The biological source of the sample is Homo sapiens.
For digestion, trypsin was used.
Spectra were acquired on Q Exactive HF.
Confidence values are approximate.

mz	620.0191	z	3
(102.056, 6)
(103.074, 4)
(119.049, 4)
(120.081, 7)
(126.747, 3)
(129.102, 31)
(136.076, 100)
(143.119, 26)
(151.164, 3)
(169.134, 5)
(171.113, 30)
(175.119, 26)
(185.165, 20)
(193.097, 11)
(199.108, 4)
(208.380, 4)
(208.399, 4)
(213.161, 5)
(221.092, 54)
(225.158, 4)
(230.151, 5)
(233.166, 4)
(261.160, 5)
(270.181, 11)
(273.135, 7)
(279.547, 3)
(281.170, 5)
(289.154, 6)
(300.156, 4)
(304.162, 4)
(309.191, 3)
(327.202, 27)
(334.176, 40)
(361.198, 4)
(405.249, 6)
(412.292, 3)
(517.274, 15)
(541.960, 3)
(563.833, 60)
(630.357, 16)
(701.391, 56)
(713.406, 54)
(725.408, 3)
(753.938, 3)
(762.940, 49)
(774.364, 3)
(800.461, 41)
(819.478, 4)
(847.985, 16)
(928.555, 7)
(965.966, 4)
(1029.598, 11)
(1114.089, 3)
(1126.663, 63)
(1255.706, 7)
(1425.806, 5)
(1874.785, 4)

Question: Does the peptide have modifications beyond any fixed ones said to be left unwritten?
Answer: The answer is no.

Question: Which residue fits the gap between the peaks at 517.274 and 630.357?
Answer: The difference is 113.083, which corresponds to leucine or isoleucine (L/I), residue mass 113.084.

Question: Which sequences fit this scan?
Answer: YGLVGLEPTKVALNVER
ID confidence: 99%

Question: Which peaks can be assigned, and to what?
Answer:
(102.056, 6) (imm. E)
(103.074, 4) (?)
(119.049, 4) (?)
(120.081, 7) (?)
(126.747, 3) (?)
(129.102, 31) (?)
(136.076, 100) (imm. Y)
(143.119, 26) (internal-GL-CO)
(151.164, 3) (?)
(169.134, 5) (?)
(171.113, 30) (internal-GL)
(175.119, 26) (y1)
(185.165, 20) (internal-LV-CO)
(193.097, 11) (a2)
(199.108, 4) (internal-PT)
(208.380, 4) (?)
(208.399, 4) (?)
(213.161, 5) (internal-LV)
(221.092, 54) (b2)
(225.158, 4) (?)
(230.151, 5) (internal-TK)
(233.166, 4) (?)
(261.160, 5) (?)
(270.181, 11) (internal-GLV)
(273.135, 7) (?)
(279.547, 3) (?)
(281.170, 5) (?)
(289.154, 6) (?)
(300.156, 4) (internal-GLE)
(304.162, 4) (y2)
(309.191, 3) (internal-PTK-H2O)
(327.202, 27) (internal-PTK)
(334.176, 40) (b3)
(361.198, 4) (?)
(405.249, 6) (?)
(412.292, 3) (internal-KVAL)
(517.274, 15) (y4)
(541.960, 3) (?)
(563.833, 60) (y10 2+)
(630.357, 16) (y5)
(701.391, 56) (y6)
(713.406, 54) (y13 2+)
(725.408, 3) (?)
(753.938, 3) (y14-H2O 2+)
(762.940, 49) (y14 2+)
(774.364, 3) (?)
(800.461, 41) (y7)
(819.478, 4) (y15 2+)
(847.985, 16) (y16 2+)
(928.555, 7) (y8)
(965.966, 4) (?)
(1029.598, 11) (y9)
(1114.089, 3) (?)
(1126.663, 63) (y10)
(1255.706, 7) (y11)
(1425.806, 5) (y13)
(1874.785, 4) (?)

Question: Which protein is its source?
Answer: SPRY domain-containing protein 4 (SPRYD4, Q8WW59), residues 54 to 70.

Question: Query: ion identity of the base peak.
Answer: You are looking at imm. Y at m/z 136.076, which corresponds to the immonium ion of tyrosine.